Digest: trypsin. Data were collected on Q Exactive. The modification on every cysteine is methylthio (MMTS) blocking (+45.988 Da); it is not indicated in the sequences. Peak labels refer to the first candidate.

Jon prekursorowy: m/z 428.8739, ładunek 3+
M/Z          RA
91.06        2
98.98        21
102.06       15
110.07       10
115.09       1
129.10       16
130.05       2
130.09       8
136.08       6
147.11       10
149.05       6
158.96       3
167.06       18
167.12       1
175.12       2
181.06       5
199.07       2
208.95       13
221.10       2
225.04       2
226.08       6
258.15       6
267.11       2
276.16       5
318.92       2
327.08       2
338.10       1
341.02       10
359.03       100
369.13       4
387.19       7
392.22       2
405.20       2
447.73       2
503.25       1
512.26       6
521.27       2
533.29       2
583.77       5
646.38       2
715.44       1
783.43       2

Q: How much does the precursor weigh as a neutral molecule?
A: Using (m/z − 1.00728) × 3, the mass is 1283.600 Da.

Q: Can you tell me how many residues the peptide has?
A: Length: 10 residues.

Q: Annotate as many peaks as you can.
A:
147.11  y1 +K
276.16  y2 +E
405.20  y3 +E
533.29  y4 +K
646.38  y5 +L
783.43  y6 +H
392.22  y6++
521.27  y8++ +EE
129.10  y1-H2O
130.09  y1-NH3
258.15  y2-H2O
387.19  y3-H2O
447.73  y7-H2O++
512.26  y8-H2O++
226.08  b2-H2O
102.06  a1
110.07  imm(H)

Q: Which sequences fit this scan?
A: ENEEHLKEEK
Chance of being right: 99%

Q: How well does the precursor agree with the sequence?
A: m/z calculated: 428.8737. Resulting error: +0.4 ppm.